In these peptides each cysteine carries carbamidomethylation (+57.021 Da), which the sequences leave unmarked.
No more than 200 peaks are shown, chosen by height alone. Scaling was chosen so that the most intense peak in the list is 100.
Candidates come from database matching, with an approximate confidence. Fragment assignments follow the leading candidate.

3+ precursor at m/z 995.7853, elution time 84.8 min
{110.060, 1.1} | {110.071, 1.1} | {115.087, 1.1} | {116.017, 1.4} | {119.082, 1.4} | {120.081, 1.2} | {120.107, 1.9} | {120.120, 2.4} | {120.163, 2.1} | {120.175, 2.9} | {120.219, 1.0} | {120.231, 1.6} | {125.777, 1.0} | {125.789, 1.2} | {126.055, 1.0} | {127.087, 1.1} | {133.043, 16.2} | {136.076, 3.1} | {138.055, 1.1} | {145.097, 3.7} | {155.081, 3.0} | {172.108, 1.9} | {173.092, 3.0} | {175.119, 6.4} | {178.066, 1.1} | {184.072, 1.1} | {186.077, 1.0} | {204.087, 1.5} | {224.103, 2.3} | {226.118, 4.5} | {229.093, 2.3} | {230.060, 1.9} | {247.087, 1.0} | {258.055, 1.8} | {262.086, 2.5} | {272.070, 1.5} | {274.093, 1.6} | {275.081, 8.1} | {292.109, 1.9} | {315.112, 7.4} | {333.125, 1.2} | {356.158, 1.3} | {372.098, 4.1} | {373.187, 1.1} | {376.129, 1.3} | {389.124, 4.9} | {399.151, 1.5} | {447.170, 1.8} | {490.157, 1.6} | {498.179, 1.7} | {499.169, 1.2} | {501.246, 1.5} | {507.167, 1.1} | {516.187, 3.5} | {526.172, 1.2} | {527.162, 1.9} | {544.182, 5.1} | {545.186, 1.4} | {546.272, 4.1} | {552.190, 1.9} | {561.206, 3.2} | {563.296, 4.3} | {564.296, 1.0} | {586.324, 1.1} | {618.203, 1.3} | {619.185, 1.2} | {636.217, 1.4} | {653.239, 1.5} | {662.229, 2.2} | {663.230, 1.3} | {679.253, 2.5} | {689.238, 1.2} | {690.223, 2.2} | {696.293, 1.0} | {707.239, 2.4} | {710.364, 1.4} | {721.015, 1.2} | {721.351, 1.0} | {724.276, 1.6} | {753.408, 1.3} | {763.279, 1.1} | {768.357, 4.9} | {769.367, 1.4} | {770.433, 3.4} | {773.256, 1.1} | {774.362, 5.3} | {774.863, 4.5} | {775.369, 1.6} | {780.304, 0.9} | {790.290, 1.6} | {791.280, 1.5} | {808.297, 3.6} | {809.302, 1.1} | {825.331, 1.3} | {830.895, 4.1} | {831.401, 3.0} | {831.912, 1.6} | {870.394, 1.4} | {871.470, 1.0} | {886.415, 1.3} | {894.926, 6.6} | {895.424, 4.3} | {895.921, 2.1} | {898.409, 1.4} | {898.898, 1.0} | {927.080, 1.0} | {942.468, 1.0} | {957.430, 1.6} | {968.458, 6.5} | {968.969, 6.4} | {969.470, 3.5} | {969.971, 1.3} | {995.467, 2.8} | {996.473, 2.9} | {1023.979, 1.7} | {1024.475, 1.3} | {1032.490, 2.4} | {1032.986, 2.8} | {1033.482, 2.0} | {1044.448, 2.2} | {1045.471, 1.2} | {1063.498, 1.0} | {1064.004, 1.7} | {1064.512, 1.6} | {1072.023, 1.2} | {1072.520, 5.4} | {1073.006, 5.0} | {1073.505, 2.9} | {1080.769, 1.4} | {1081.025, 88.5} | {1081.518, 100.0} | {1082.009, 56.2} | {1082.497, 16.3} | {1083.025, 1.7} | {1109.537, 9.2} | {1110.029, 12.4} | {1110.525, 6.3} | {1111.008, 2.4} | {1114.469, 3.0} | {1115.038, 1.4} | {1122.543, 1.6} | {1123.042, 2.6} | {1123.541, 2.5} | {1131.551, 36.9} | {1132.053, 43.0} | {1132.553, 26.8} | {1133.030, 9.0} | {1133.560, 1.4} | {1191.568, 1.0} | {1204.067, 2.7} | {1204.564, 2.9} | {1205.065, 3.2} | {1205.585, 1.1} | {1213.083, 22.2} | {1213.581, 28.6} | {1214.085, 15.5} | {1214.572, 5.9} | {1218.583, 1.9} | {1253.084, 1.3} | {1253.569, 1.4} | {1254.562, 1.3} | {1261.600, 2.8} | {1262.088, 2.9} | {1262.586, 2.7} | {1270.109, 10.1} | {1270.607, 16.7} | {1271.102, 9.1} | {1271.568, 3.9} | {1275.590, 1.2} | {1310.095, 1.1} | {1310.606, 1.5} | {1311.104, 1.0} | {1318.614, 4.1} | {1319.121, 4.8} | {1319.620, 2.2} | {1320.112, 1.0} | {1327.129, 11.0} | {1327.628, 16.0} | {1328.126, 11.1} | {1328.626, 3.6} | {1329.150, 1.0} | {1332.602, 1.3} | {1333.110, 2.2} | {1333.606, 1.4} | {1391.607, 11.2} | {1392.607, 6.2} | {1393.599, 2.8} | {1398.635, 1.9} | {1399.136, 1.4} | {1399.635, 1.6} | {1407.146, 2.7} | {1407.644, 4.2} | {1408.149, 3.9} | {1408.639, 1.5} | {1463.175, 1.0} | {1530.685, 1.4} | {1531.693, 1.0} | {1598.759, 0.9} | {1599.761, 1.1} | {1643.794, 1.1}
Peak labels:
- 175.119: y1 +R
- 563.296: y4 +PQY
- 710.364: y5 +F
- 870.394: y6 +C
- 957.430: y7 +S
- 1044.448: y8 +S
- 1391.607: y11 +PSY
- 774.362: y12^2 +R
- 830.895: y13^2 +L
- 894.926: y14^2 +Q
- 968.458: y15^2 +F
- 1032.490: y16^2 +Q
- 1081.025: y17^2 +P
- 1131.551: y18^2 +T
- 1213.083: y19^2 +Y
- 1270.109: y20^2 +N
- 1327.129: y21^2 +N
- 1407.146: y22^2 +C
- 173.092: b2 +AT
- 333.125: b3 +C
- 447.170: b4 +N
- 561.206: b5 +N
- 724.276: b6 +Y
- 825.331: b7 +T
- 546.272: y4-NH3
- 1530.685: y12-NH3
- 1643.794: y13-NH3
- 886.415: y14-NH3^2
- 1023.979: y16-NH3^2
- 1072.023: y17-H2O^2
- 1072.520: y17-NH3^2
- 1122.543: y18-H2O^2
- 1123.042: y18-NH3^2
- 1204.067: y19-H2O^2
- 1261.600: y20-NH3^2
- 1318.614: y21-NH3^2
- 1398.635: y22-NH3^2
- 155.081: b2-H2O
- 315.112: b3-H2O
- 544.182: b5-NH3
- 707.239: b6-NH3
- 808.297: b7-NH3
- 145.097: a2
- 226.118: internal PQ
- 229.093: internal NN
- 247.087: internal CN-CO
- 262.086: internal TC
- 275.081: internal CN
- 373.187: internal PQF
- 376.129: internal TCN
- 389.124: internal CNN
- 501.246: internal PQFQ
- 552.190: internal CNNY
- 770.433: internal PQFQLR
- 120.081: F immonium
- 133.043: C(cam) immonium
- 136.076: Y immonium
- 545.186: b5-NH3 13C
- 564.296: y4 13C
- 774.863: y12^2 13C
- 775.369: y12^2 13C2
- 809.302: b7-NH3 13C
- 831.401: y13^2 13C
- 895.424: y14^2 13C
- 895.921: y14^2 13C2
- 1024.475: y16-NH3^2 13C
- 1032.986: y16^2 13C
- 1033.482: y16^2 13C2
- 1081.518: y17^2 13C
- 1123.541: y18-NH3^2 13C
- 1132.053: y18^2 13C
- 1132.553: y18^2 13C2
- 1204.564: y19-H2O^2 13C
- 1205.065: y19-H2O^2 13C2
- 1213.581: y19^2 13C
- 1214.085: y19^2 13C2
- 1270.607: y20^2 13C
- 1271.102: y20^2 13C2
- 1319.121: y21-NH3^2 13C
- 1319.620: y21-NH3^2 13C2
- 1320.112: y21-NH3^2 13C3
- 1327.628: y21^2 13C
- 1328.126: y21^2 13C2
- 1328.626: y21^2 13C3
- 1392.607: y11 13C
- 1393.599: y11 13C2
- 1399.136: y22-NH3^2 13C
- 1399.635: y22-NH3^2 13C2
- 1407.644: y22^2 13C
- 1408.149: y22^2 13C2
- 1408.639: y22^2 13C3
- 1531.693: y12-NH3 13C
What it could be:
* ATCNNYTPQFQLRPSYSSCFPQYR 0.99
Modifications: only the fixed ones | Calculated monoisotopic mass: 2984.3334 Da | Mass error: +0.2 ppm | Explained intensity: 70% | Bonds covered: 18 of 23 | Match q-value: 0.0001 | Precursor neutral mass: 2984.334 Da

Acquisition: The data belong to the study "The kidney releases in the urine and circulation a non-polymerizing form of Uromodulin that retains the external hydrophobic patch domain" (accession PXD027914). Source species: Homo sapiens. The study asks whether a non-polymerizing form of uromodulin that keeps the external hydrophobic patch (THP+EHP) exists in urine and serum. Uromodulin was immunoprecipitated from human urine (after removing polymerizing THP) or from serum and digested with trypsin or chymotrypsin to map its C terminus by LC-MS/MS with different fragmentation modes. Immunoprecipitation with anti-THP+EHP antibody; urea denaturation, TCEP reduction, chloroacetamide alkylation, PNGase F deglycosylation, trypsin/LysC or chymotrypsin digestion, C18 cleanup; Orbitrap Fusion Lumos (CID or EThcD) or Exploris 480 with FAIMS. Experimental condition: material: urine; method: Orbitrap Exploris 480, FAIMS 3 compensation voltages, 180 min gradient. Cleaved with trypsin. Fragmentation used: HCD.